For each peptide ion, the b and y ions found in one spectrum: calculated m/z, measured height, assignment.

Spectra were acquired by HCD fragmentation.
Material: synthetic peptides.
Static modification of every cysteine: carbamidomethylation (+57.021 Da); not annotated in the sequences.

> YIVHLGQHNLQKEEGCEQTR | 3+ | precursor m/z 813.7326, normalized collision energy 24
277.155	29	b2
513.282	39	b4
531.778	22	b9²⁺
568.754	18	y9²⁺
626.366	29	b5
652.349	19	b11²⁺
689.325	64	y11²⁺
716.396	16	b12²⁺
750.320	23	y6
780.918	27	b13²⁺
814.876	26	y13²⁺
845.439	41	b14²⁺
907.416	100	y15²⁺
963.958	56	y16²⁺
1008.405	38	y8
1032.487	51	y17²⁺
1082.022	31	y18²⁺
1082.516	58	b18²⁺
1136.500	17	y9

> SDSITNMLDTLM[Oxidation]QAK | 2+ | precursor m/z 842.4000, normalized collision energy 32
147.113	15	y1
203.066	50	b2
218.150	14	y2
290.098	100	b3
346.208	30	y3
403.182	12	b4
493.244	48	y4
504.230	21	b5
606.328	18	y5
618.273	6	b6
707.376	57	y6
741.371	6	y13²⁺
749.313	17	b7
822.403	85	y7
935.487	98	y8
1066.527	45	y9
1180.570	49	y10
1281.618	76	y11
1394.702	5	y12

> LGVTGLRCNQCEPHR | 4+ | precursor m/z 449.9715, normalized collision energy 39
171.113	18	b2
175.119	94	y1
205.119	9	y3²⁺
312.178	13	y2
409.231	100	y3
538.273	14	y4
628.772	6	y9²⁺
685.314	5	y10²⁺
698.304	20	y5
713.825	32	y11²⁺
743.350	4	b13²⁺
764.349	65	y12²⁺
826.362	5	y6
940.405	4	y7
1100.436	8	y8

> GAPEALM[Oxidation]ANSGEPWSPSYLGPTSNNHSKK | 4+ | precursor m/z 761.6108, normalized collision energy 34
129.066	13	b2
147.113	13	y1
226.119	13	b3
275.208	13	y2
355.161	11	b4
362.240	23	y3
364.196	2	y6²⁺
407.712	3	y7²⁺
426.198	22	b5
449.233	2	y12³⁺
458.236	3	y8²⁺
499.299	14	y4
506.762	34	y9²⁺
510.595	11	y14³⁺
535.273	53	y10²⁺
539.282	20	b6
591.815	19	y11²⁺
613.342	7	y5
633.983	24	y17³⁺
673.347	22	y12²⁺
686.318	17	b7
716.863	18	y13²⁺
727.385	11	y6
765.389	94	y14²⁺
808.905	79	y15²⁺
814.417	25	y7
871.398	6	b9
901.945	15	y16²⁺
915.464	12	y8
950.471	53	y17²⁺
958.430	4	b10
1012.517	47	y9
1015.451	5	b11
1043.503	3	y19²⁺
1069.538	100	y10
1144.494	13	b12
1182.623	26	y11
1345.686	8	y12
1432.718	5	y13
1529.771	17	y14
1616.803	6	y15

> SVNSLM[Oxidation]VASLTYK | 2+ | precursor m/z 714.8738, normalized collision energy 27
147.113	9	y1
187.108	40	b2
301.151	19	b3
310.176	17	y2
388.183	19	b4
411.224	23	y3
464.744	5	y8²⁺
501.267	5	b5
521.286	16	y9²⁺
524.308	11	y4
564.802	6	y10²⁺
611.340	33	y5
621.824	32	y11²⁺
648.302	8	b6
671.358	3	y12²⁺
682.377	56	y6
781.445	54	y7
818.408	3	b8
928.481	100	y8
1041.565	36	y9
1128.597	38	y10
1242.640	45	y11

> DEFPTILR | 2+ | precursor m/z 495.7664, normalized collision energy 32
175.119	6	y1
245.077	47	b2
251.671	1	y4²⁺
288.203	3	y2
300.197	29	y5²⁺
373.732	5	y6²⁺
392.145	1	b3
401.287	5	y3
502.335	14	y4
599.388	100	y5
746.456	24	y6